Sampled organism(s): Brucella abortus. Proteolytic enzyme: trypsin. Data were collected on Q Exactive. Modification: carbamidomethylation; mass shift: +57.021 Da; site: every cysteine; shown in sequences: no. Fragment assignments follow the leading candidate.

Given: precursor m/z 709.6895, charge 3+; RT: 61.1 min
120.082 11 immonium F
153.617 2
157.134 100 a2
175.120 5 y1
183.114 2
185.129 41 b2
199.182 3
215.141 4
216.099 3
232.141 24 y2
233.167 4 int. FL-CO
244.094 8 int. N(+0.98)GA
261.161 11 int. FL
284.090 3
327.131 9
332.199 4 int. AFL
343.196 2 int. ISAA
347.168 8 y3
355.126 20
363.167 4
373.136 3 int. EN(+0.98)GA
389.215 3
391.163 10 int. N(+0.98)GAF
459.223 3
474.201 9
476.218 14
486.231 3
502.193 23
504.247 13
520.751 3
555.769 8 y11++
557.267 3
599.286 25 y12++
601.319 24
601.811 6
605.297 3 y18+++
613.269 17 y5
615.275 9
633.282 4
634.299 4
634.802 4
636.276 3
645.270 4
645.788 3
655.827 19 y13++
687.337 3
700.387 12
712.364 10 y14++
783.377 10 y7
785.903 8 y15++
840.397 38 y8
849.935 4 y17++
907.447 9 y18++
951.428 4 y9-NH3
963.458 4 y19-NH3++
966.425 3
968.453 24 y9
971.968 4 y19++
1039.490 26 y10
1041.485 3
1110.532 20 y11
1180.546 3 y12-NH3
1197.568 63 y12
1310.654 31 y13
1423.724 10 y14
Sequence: AIEN(+0.98)GAFLISAAQGGLHEDGR
Chance of being right: 0.99
Not ruled out: -
Modifications: deamidation on N4
Formula: C91H143N27O32
Calculated monoisotopic mass: 2126.0392 Da
Error: +3.5 ppm
Share of listed intensity explained: 73%
Cleavages seen: 16 of 20
From protein: Carbon-nitrogen hydrolase family protein (BruAb1_1854, Q57B17)
Location: 199-219
Taxon: Brucella abortus
Neutral mass: 2126.047 Da